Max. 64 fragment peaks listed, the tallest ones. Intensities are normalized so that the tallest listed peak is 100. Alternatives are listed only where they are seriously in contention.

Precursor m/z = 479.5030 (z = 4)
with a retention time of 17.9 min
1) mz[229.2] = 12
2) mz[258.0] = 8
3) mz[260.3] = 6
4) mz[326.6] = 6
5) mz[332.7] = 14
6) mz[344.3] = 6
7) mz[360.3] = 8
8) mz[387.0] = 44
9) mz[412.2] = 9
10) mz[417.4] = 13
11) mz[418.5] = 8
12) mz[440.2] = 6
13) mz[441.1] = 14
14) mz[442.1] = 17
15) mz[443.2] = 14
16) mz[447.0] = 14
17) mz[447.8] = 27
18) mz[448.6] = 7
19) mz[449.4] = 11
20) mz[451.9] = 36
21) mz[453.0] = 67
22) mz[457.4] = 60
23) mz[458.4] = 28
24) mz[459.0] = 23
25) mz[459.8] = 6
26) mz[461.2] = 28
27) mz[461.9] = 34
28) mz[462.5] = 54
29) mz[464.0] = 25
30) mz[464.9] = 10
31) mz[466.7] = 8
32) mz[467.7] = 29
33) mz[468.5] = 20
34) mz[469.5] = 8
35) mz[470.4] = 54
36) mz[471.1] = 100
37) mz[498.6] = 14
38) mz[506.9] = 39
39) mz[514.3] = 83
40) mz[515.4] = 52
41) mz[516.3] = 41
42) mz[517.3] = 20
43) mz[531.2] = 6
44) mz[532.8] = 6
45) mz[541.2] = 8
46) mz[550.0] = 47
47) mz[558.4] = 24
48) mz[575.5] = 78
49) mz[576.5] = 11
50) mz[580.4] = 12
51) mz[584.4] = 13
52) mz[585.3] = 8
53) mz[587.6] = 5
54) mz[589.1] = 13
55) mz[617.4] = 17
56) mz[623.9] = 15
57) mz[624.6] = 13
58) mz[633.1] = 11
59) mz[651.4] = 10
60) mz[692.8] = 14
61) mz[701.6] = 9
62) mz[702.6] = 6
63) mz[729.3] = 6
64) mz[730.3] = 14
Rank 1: [+26.0157]-ELEKRPYAPGPHGPGQR
P(correct): 55%
Next best: nothing close
Explained peaks: 514.3 is y5 | 457.4 is y4 | 550.0 is y15 3+ | 451.9 is y9 2+ | 617.4 is y12 2+ | 730.3 is y7-H2O or b13 2+ | 584.4 is b10 2+ | 651.4 is y6 | 701.6 is b12 2+ | 360.3 is y3 | 440.2 is y4-NH3 | 587.6 is y16 3+

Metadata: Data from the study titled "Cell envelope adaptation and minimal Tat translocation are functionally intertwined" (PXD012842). organism=Bacillus subtilis subsp. subtilis. Proteolytic enzyme: trypsin. Instrument and fragmentation method: LTQ Orbitrap, CID. Expect fragment mass errors of up to 0.5 m/z.